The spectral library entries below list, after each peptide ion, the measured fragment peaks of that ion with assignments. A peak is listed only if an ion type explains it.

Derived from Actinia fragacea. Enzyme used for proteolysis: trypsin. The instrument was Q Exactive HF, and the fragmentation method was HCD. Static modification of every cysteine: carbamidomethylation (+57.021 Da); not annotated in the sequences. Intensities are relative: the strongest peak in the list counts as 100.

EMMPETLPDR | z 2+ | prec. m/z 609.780
102.055,8.0 [a1]
104.053,33.2 [imm M]
175.119,25.4 [y1]
187.144,3.4 [int TL-CO]
197.129,2.8 [int TL-H2O]
199.108,14.6 [int PE-CO]
215.139,7.0 [int TL]
227.103,18.0 [int PE]
231.098,5.5 [int ET]
233.096,45.0 [a2]
243.080,8.6 [b2-H2O]
261.091,45.0 [b2]
310.140,7.5 [int PET-H2O]
328.151,9.9 [int PET]
370.172,8.9 [y3-NH3]
374.120,3.3 [b3-H2O]
387.199,22.5 [y3]
405.212,10.0 [y7-H2O++]
414.217,34.6 [y7++]
441.235,3.0 [int PETL]
479.736,3.7 [y8++]
500.284,9.2 [y4]
601.330,34.9 [y5]
712.362,3.1 [y6-H2O]
730.373,17.8 [y6]
809.411,3.1 [y7-H2O]
827.425,100.0 [y7]
958.464,14.5 [y8]
Probability: 99%

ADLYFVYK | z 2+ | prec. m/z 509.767
120.081,60.3 [imm F]
129.103,59.9 [y1-H2O]
130.087,26.7 [y1-NH3]
136.076,71.2 [imm Y]
147.113,60.4 [y1]
159.077,50.7 [a2]
187.072,51.5 [b2]
201.124,39.3 [int DL-CO]
219.149,20.3 [int FV-CO]
229.119,16.5 [int DL]
247.144,20.6 [int FV]
249.160,27.8 [int LY-CO]
272.159,9.9 [a3]
277.155,29.2 [int LY]
283.144,15.7 [int YF-CO]
292.166,10.9 [y2-H2O]
300.156,14.6 [b3]
310.176,100.0 [y2]
311.139,40.6 [int YF]
392.181,15.3 [int DLY]
409.245,38.1 [y3]
410.207,27.2 [int YFV]
424.223,29.4 [int LYF]
523.291,6.7 [int LYFV]
539.250,8.2 [int DLYF]
556.313,56.6 [y4]
719.376,56.2 [y5]
832.460,29.3 [y6]
947.487,12.1 [y7]
Probability: 99%

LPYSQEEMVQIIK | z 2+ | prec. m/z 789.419
101.071,33.6 [imm Q]
102.055,29.0 [imm E]
104.053,19.1 [imm M]
129.103,89.0 [y1-H2O]
130.087,38.1 [y1-NH3]
136.076,100.0 [imm Y]
147.113,80.5 [y1]
183.150,61.5 [a2]
211.145,53.8 [b2]
260.197,24.1 [y2]
501.341,15.4 [y4]
732.873,44.7 [y12++]
1117.595,16.1 [y9]
1204.627,61.9 [y10]
1367.690,37.1 [y11]
Probability: 99%

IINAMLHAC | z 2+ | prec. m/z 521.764
104.053,9.5 [imm M]
110.072,22.8 [imm H]
133.043,3.8 [imm C(cam)]
158.092,4.2 [int NA-CO]
179.049,5.3 [y1]
186.088,5.6 [int NA]
199.181,100.0 [a2]
209.104,15.5 [int HA]
223.156,3.1 [int LH-CO]
227.176,19.5 [b2]
228.134,5.5 [int IN]
250.086,7.6 [y2]
251.151,9.9 [int LH]
299.172,3.3 [int INA]
317.128,12.1 [int NAM]
322.188,5.2 [int LHA]
341.219,5.8 [b3]
382.190,5.4 [int MLH]
387.145,53.5 [y3]
430.212,8.3 [int INAM]
453.229,7.8 [int AMLH]
500.229,14.6 [y4]
631.270,9.8 [y5]
702.307,11.4 [y6]
799.322,7.3 [y7-NH3]
816.349,39.9 [y7]
929.433,9.1 [y8]
Probability: 99%

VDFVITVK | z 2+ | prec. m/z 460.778
120.081,88.9 [imm F]
129.102,20.1 [y1-H2O]
130.086,10.9 [y1-NH3]
147.113,35.0 [y1]
187.108,100.0 [a2]
215.103,58.0 [b2]
246.182,26.9 [y2]
296.198,18.3 [int VIT-H2O]
314.208,7.4 [int VIT]
347.229,62.2 [y3]
360.228,8.5 [int FVI]
362.171,44.7 [b3]
442.304,7.7 [y4-H2O]
475.256,9.8 [int DFVI]
559.381,33.2 [y5]
706.449,69.5 [y6]
821.476,65.0 [y7]
Probability: 99%